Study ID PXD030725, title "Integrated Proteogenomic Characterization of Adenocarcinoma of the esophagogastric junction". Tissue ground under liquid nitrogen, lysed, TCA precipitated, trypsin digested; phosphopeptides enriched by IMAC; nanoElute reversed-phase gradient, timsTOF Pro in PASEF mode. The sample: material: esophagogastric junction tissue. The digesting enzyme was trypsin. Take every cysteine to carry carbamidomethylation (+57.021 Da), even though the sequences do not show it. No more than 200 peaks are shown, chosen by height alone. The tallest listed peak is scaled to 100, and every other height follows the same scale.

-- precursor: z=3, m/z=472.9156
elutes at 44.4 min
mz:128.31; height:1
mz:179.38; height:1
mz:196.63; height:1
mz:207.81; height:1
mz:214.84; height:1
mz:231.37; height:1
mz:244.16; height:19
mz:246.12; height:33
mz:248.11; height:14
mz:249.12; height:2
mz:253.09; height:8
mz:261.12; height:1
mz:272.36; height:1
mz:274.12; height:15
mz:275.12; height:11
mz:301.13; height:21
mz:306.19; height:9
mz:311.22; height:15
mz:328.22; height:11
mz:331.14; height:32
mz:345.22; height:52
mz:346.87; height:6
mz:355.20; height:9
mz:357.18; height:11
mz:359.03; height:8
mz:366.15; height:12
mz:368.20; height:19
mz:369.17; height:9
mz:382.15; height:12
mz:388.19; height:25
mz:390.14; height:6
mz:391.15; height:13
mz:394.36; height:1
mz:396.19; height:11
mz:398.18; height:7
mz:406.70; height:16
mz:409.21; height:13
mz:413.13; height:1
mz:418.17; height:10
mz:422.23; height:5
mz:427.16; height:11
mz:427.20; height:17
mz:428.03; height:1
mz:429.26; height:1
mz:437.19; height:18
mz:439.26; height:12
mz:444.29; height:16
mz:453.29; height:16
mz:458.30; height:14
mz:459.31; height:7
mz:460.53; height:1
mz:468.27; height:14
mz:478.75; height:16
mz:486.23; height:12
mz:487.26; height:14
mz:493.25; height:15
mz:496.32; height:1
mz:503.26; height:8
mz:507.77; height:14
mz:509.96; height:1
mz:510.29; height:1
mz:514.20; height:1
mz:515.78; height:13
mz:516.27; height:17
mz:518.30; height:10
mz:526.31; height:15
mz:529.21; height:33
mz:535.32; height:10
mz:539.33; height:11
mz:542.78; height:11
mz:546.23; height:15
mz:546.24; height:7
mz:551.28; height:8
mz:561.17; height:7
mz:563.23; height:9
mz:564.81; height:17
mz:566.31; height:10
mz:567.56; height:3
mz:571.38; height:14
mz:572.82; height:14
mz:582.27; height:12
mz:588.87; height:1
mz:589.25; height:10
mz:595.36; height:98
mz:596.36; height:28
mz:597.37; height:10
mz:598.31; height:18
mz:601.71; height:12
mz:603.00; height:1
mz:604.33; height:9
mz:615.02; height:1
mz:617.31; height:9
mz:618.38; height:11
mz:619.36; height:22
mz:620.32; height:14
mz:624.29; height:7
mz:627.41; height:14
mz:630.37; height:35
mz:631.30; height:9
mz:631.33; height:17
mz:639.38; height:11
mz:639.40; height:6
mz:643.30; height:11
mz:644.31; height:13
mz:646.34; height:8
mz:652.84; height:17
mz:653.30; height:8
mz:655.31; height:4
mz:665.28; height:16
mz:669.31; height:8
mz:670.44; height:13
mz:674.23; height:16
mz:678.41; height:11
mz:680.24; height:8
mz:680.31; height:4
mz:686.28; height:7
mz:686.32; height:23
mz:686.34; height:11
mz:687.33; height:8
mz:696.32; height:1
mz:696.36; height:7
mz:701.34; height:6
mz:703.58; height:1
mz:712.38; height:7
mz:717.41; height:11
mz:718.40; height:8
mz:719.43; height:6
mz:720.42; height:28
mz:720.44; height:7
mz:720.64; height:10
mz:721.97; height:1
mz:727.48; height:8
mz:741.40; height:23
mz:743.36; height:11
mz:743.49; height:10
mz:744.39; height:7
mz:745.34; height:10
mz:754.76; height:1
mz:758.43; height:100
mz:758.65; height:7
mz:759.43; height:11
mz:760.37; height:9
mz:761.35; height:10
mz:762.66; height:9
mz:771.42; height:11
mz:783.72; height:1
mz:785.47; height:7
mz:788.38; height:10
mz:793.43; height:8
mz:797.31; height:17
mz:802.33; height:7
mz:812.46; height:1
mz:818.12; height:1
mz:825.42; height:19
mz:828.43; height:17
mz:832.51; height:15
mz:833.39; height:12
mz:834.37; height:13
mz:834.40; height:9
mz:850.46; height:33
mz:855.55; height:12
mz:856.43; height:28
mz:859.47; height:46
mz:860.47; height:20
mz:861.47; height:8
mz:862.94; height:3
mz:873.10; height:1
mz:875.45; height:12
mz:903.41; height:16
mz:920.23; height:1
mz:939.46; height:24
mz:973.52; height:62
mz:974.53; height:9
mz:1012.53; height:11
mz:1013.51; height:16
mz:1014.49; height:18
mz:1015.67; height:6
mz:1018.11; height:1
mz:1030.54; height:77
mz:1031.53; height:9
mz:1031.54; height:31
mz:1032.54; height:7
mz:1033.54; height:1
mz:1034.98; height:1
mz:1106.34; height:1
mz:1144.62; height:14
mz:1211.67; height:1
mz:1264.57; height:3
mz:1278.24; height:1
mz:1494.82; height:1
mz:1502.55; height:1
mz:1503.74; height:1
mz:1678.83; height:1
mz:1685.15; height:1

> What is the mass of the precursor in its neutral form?
The expression (m/z − 1.00728) × 3 evaluates to 1415.725 Da.

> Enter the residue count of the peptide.
12 amino acid residues.

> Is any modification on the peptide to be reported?
The answer is no.

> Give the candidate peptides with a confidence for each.
ICLGNTYHLGLR
Certainty: secure, 99%

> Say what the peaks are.
345.22  y3
458.30  y4
595.36  y5
758.43  y6
859.47  y7
973.52  y8
487.26  y8 2+
1030.54  y9
515.78  y9 2+
274.12  b2
741.40  y6-NH3
478.75  y8-NH3 2+
1012.53  y9-H2O
1013.51  y9-NH3
246.12  a2
331.14  int(CLG)
459.31  y4 iso1
596.36  y5 iso1
597.37  y5 iso2
974.53  y8 iso1
1031.54  y9 iso1
1032.54  y9 iso2
1033.54  y9 iso3

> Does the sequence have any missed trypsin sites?
Missed sites: 0.

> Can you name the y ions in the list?
y3, y4, y5, y6, y7, y8 and y9.